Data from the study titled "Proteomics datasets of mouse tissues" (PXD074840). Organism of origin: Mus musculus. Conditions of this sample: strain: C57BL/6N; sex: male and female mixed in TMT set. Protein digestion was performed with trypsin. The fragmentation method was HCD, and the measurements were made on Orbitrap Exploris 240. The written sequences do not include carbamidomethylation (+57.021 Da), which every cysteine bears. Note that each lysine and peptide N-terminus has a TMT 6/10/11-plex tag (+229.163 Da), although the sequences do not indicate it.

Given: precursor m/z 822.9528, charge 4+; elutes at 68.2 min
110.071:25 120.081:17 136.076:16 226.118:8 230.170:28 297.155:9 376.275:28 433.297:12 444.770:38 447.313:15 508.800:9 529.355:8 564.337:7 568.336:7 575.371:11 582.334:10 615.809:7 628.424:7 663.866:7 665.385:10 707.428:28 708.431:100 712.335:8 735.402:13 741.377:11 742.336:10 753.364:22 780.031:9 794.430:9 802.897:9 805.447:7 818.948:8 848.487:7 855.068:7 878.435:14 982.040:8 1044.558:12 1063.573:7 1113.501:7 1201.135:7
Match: KWDQFYSETLGRPTTLIETMGK
Assignment confidence: fairly confident
Alternative assignments: n/a
Modified residues: only the fixed ones; Formula: C141[13C]12H241N32[15N]3O42S; Monoisotopic mass: 3287.7833 Da; Mass error: -0.4 ppm; Share of listed intensity explained: 37%; Backbone bonds with an ion: 9 of 21; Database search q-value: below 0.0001; Species: Mus musculus; Observed mass: 3287.782 Da; Residues whose order the peaks leave open: K1-D3, S7-I17
Fragment assignments: b3^2+ at 444.770, cleaved tag at 230.170, y1 at 376.275, immonium F at 120.081, immonium Y at 136.076, y2 at 433.297, b5^2+ at 582.334, y4 at 665.385, b4^2+ at 508.800, y5 at 794.430, y16^2+ at 982.040, y3 at 564.337, y19^2+ at 1201.135, y17^2+ at 1063.573, b6^2+ at 663.866